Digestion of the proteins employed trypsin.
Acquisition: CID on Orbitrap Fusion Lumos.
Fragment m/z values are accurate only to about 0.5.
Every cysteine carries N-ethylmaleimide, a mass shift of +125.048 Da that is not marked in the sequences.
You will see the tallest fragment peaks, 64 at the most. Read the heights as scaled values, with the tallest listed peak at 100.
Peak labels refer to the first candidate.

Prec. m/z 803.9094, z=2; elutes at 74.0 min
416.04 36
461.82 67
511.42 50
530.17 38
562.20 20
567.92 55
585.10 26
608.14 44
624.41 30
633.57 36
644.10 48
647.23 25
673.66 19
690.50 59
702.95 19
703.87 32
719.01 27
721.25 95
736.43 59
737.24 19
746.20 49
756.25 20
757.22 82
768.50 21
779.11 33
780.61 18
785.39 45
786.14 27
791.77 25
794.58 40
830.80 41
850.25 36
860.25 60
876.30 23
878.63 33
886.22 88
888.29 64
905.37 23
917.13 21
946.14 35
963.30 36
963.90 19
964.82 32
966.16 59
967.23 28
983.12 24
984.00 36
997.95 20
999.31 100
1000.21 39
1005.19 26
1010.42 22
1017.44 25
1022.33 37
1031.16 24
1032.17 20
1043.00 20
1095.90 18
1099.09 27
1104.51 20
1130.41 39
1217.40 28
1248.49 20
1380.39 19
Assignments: 416.04 y4, 530.17 y5 +N, 644.10 y6 +N, 757.22 y7 +L, 886.22 y8 +E, 999.31 y9 +I, 1130.41 y10 +M, 1217.40 y11 +S, 1380.39 y12 +Y, 608.14 b5, 721.25 b6 +I, 850.25 b7 +E, 963.30 b8 +L, 1248.49 b11 +NNG, 794.58 prec-H2O^2+, 1000.21 y9 iso1
ID: ILYSMIELNNGPDK
Confidence in the match: 99%
Alternatives: n/a
PTMs: none
Elemental formula: C71H115N17O23S
Error: -1.9 ppm
Bonds covered: 10 of 13
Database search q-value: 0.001
Order taken from the database: P12-K14